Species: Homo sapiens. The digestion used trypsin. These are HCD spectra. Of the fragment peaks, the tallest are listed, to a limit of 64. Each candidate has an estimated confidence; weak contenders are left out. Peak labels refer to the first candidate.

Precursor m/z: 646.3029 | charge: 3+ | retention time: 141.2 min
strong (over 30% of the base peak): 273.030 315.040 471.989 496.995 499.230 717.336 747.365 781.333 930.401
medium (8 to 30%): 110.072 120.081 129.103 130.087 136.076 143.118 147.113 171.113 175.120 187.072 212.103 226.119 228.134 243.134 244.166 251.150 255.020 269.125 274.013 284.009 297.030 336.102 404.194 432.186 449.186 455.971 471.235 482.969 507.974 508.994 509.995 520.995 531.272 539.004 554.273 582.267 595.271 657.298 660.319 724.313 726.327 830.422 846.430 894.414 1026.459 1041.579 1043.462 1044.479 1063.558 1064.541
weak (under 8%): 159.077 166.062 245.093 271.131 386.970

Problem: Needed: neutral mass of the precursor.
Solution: 1935.887 Da = 3 × (m/z − 1.00728).

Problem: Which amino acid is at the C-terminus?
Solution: That is arginine (R).

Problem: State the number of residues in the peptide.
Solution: Residues: 17.

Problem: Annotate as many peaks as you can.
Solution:
ion	m/z
y1	175.120
y4	595.271
y5	724.313
y6	781.333
y7	894.414
y9	1064.541
b2	212.103
b3	269.125
b4	432.186
b6	657.298
b9	930.401
b10	1043.462
y4-CH4SO	531.272
y6-CH4SO	717.336
y7-CH4SO	830.422
b7-H2O	726.327
b10-NH3	1026.459
a4	404.194
imm(Y)	136.076

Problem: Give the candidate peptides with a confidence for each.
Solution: NPGYPQSEGLLGEC(+57.02)M(+15.99)IR 0.99